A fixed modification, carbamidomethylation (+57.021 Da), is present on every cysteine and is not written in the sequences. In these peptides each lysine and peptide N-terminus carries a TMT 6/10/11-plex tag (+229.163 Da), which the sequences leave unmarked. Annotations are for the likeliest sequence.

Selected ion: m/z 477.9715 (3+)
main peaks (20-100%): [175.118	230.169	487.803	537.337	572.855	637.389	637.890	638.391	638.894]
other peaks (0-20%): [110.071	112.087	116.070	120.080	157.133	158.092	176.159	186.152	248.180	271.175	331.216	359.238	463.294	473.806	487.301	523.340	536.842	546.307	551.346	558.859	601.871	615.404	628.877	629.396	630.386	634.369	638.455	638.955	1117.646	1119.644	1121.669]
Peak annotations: {"175.118": "y1 +R", "359.238": "y3 +AL", "551.346": "y8(2+)", "331.216": "b1 +T", "546.307": "b3 +TN", "487.803": "b5(2+) +AK", "537.337": "b6(2+) +V", "572.855": "b7(2+) +A", "629.396": "b8(2+) +L", "158.092": "y1-NH3", "271.175": "y2-NH3", "112.087": "immonium R-NH3", "230.169": "intact tag"}
Rank 1: TTNAKVALR
Confidence in the match: 0.99
Chemical formula: C57[13C]8H116N16[15N]2O17 | Calculated mass: 1430.8975 Da | Mass error: -3.4 ppm | Share of listed intensity explained: 45% | Backbone bonds with an ion: 6 of 8 | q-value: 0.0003 | Source protein: Acetyl-CoA carboxylase 1 (Acaca, Q5SWU9) | Position in protein: 1071-1079 | Precursor neutral mass: 1430.893 Da

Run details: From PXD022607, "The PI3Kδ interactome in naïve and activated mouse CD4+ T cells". The sample was taken from Mus musculus. The sample: material: CD4+ T cell blasts; extract: streptavidin affinity purification; mixed: p110δ-AviTag vs control pull-down, unstimulated vs TCR-stimulated. Digestion was done with trypsin. Mass spectrometer: Q Exactive Plus. Fragmentation method: HCD.